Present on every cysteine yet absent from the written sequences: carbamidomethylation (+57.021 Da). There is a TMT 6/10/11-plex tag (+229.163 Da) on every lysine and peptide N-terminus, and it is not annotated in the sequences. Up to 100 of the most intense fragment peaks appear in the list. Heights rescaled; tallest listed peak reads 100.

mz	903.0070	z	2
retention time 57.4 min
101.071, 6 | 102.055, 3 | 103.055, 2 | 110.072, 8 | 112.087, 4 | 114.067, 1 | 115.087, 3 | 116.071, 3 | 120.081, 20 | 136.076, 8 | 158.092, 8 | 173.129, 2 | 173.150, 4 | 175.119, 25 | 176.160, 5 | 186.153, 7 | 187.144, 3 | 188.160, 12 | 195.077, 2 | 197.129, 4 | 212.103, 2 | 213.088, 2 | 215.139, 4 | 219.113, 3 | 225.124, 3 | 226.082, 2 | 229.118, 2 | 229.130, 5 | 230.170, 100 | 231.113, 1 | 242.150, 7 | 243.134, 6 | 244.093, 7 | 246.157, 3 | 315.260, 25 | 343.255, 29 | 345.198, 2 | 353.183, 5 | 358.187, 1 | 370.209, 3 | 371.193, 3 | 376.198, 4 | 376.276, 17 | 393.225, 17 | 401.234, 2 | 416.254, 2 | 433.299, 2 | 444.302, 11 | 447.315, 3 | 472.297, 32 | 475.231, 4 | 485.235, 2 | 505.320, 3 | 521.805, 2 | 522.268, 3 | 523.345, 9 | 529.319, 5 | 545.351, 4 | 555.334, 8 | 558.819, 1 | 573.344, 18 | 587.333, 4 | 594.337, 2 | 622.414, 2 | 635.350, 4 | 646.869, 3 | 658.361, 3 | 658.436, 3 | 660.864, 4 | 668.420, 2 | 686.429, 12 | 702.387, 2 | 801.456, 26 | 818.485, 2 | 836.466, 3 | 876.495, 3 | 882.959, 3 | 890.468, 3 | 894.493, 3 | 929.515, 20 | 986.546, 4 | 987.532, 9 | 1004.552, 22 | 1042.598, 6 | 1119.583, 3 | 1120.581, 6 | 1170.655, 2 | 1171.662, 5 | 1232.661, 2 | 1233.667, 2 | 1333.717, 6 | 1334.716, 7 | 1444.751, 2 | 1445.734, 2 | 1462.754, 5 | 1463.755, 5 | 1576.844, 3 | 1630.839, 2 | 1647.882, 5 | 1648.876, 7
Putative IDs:
- LETIDQLQLEFAR	0.99
Calculated monoisotopic mass: 1803.9934 Da
Precursor error: +3.4 ppm
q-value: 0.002
Organism: Mus musculus
Assignments:
  101.071 Q immonium
  102.055 E immonium
  112.087 R-NH3 immonium
  120.081 F immonium
  158.092 y1-NH3
  175.119 y1
  187.144 int(TI-CO)
  197.129 int(TI-H2O)
  215.139 int(TI)
  219.113 int(FA)
  225.124 int(LE-H2O)
  229.118 int(ID)
  229.130 y2-NH3
  230.170 cleaved tag
  242.150 int(QL)
  243.134 int(LE)
  244.093 int(DQ)
  246.157 y2
  315.260 a1
  343.255 b1
  353.183 int(QLE-H2O)
  370.209 int(QLQ)
  371.193 int(QLE)
  376.198 y3-NH3
  393.225 y3
  444.302 a2
  472.297 b2
  485.235 int(DQLQ)
  522.268 y4
  545.351 a3
  555.334 b3-H2O
  573.344 b3
  635.350 y5
  658.436 a4
  668.420 b4-H2O
  686.429 b4
  801.456 b5
  876.495 y7
  894.493 precursor-NH3(2+)
  929.515 b6
  986.546 y8-H2O
  987.532 y8-NH3
  1004.552 y8
  1042.598 b7
  1119.583 y9
  1170.655 b8
  1232.661 y10
  1233.667 y10 13C
  1333.717 y11
  1334.716 y11 13C
  1444.751 y12-H2O
  1445.734 y12-NH3
  1462.754 y12
  1463.755 y12 13C

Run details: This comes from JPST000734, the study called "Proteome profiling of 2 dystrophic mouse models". Species of origin: Mus musculus. Sample details: strain: C57BL/6 background; material: tibialis anterior muscle; health: mixed: healthy and Duchenne muscular dystrophy models; time: 80 weeks of age; multiplexed genotypes: wild type, mdx, mdx52 (3 mice each); fraction: IEF fraction 22. The digestion used trypsin. How were the spectra acquired? On Q Exactive, using HCD.